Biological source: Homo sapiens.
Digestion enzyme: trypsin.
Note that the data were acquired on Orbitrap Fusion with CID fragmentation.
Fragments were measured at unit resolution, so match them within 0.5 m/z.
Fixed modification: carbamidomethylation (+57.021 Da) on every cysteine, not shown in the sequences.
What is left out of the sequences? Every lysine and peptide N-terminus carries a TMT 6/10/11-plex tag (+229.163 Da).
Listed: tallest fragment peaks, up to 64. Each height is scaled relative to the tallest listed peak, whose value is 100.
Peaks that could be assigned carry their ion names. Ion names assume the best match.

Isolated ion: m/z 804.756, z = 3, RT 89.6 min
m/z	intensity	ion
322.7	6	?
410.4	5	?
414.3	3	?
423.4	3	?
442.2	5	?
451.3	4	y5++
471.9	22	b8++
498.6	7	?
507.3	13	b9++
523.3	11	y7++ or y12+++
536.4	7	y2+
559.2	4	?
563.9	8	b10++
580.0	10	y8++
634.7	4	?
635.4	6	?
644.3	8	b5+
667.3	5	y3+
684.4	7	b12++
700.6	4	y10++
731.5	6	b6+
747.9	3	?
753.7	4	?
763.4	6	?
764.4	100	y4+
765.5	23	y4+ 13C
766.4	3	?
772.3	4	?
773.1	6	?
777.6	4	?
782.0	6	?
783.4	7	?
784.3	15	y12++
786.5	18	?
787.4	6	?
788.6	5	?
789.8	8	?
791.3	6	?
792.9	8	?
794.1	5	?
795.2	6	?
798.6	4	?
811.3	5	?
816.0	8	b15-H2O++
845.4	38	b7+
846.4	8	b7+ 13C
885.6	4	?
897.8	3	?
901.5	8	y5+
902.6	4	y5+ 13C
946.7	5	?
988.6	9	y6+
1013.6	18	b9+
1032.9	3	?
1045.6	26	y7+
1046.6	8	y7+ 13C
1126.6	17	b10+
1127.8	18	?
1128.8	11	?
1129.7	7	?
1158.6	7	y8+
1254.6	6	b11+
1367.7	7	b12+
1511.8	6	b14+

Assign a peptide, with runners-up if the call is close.
TQGGASNPALQIGSHPMCK
Certainty: near certain

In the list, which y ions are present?
y2, y3, y4, y5, y6, y7, y8, y10 and y12.

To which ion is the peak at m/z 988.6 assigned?
The peak at m/z 988.6 comes from y6+, that is, the last 6 residues (SHPMCK), charge 1+.